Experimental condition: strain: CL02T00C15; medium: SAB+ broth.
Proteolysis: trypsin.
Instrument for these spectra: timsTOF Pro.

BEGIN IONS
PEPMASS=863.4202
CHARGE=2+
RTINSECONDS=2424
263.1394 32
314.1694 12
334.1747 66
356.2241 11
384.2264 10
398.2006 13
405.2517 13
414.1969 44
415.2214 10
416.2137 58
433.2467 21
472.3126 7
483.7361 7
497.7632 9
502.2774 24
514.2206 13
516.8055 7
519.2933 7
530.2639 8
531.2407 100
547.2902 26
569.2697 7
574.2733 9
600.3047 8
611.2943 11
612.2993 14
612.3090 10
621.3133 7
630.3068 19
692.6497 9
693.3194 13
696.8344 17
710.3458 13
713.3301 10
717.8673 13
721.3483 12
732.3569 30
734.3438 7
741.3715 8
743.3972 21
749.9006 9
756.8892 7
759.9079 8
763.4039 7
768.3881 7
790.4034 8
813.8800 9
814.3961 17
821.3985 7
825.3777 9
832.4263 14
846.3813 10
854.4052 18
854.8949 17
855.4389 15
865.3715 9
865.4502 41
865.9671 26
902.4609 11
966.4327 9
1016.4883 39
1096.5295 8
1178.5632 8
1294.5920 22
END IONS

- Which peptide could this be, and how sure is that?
  VYAVNYDGTLVDPDGK
ID confidence: 99%

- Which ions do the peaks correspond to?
  - b2, 263.1394
- b3, 334.1747
- y4-H2O, 398.2006
- a4, 405.2517
- y4, 416.2137
- b4, 433.2467
- y5-NH3, 514.2206
- a5, 519.2933
- b5-NH3, 530.2639
- y5, 531.2407
- b5, 547.2902
- y6-H2O, 612.2993
- y6, 630.3068
- b6-NH3, 693.3194
- y13++, 696.8344
- b6, 710.3458
- y14++, 732.3569
- y7, 743.3972
- y15++, 813.8800
- b7, 825.3777
- prec-H2O++, 854.4052
- prec-NH3++, 854.8949
- b8-NH3, 865.3715
- b9-NH3, 966.4327
- y10, 1016.4883
- b10, 1096.5295
- b11-NH3, 1178.5632